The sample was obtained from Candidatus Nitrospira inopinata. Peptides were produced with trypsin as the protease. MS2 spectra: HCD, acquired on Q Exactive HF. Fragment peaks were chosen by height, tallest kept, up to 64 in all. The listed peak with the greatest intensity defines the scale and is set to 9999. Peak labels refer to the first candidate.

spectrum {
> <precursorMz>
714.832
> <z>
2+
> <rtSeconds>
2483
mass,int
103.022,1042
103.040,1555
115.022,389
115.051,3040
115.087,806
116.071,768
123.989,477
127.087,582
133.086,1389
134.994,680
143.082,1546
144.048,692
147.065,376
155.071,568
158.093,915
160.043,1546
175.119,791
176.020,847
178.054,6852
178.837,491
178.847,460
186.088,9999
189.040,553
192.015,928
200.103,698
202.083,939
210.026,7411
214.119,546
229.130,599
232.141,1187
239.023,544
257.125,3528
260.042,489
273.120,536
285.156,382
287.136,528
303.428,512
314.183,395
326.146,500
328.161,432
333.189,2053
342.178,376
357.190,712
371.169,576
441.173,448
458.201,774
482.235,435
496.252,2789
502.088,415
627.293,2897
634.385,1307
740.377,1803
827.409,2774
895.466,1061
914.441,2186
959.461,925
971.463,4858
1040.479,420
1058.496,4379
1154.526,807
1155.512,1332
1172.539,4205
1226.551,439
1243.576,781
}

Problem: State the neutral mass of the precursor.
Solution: That works out to 1427.649 Da: (m/z − 1.00728) × 2.

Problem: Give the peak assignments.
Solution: 175.119 -> y1 +R | 232.141 -> y2 +G | 333.189 -> y3 +T | 496.252 -> y4 +Y | 627.293 -> y5 +M | 740.377 -> y6 +L | 827.409 -> y7 +S | 914.441 -> y8 +S | 971.463 -> y9 +G | 1058.496 -> y10 +S | 1172.539 -> y11 +N | 1243.576 -> y12 +A | 115.051 -> b1 +(+43.01)-A | 186.088 -> b2 +A | 257.125 -> b3 +A | 371.169 -> b4 +N | 458.201 -> b5 +S | 1040.479 -> y10-H2O | 1154.526 -> y11-H2O | 1155.512 -> y11-NH3 | 1226.551 -> y12-NH3 | 441.173 -> b5-NH3 | 158.093 -> a2 | 229.130 -> a3 | 115.087 -> internal-AA-CO | 143.082 -> internal-AA | 202.083 -> internal-NS | 273.120 -> internal-ANS

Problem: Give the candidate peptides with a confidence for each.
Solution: (+43.01)-AAANSGSSLMYTGR
ID confidence: 90%